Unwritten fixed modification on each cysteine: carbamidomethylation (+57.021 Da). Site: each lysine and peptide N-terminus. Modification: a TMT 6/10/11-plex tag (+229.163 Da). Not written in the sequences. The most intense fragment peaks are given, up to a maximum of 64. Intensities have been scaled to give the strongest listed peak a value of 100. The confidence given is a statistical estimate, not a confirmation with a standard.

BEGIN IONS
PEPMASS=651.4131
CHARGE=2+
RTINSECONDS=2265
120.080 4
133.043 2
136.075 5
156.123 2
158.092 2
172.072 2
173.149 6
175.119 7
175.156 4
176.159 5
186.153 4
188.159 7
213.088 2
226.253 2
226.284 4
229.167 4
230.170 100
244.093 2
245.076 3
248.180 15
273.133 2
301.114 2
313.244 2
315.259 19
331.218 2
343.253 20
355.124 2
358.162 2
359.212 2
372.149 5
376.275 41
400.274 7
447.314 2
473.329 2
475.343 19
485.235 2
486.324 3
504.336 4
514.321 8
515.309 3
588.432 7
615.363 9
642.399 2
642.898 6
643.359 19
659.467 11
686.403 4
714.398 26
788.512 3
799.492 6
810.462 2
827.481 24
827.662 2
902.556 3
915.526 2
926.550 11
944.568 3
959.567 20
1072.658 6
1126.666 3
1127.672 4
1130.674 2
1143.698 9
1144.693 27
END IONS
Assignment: IGNEAIVK, 0.99
Mods: only the fixed ones
Calculated mass: 1300.8120 Da
Intensity explained: 71%
Backbone bonds with an ion: 7 of 7
Protein match: Zinc finger and BTB domain-containing protein 38 (ZBTB38, Q8NAP3)
Location: 843-850
Measured neutral mass: 1300.812 Da
Peaks accounted for: 230.170: cleaved tag, 376.275: y1, 714.398: b5, 827.481: b6, 343.253: b1, 959.567: y7, 315.259: a1, 475.343: y2, 643.359: b4, 926.550: b7, 659.467: y4, 615.363: a4, 514.321: b3, 588.432: y3, 400.274: b2, 642.898: precursor-17^2, 799.492: a6, 372.149: internal-GNEA, 686.403: a5, 788.512: y5, 902.556: y6, 486.324: a3, 244.093: internal-NE, 642.399: precursor-18^2, 810.462: b6-17, 301.114: internal-GNE, 172.072: internal-GN

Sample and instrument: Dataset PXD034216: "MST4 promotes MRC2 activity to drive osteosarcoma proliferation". Biological source: Homo sapiens. Conditions of this sample: strain: SaOS-2; material: osteosarcoma cells; tmt mix: MST4 overexpression and empty vector control, three replicates each. Enzyme: trypsin. Spectra were recorded on Orbitrap Fusion using HCD fragmentation.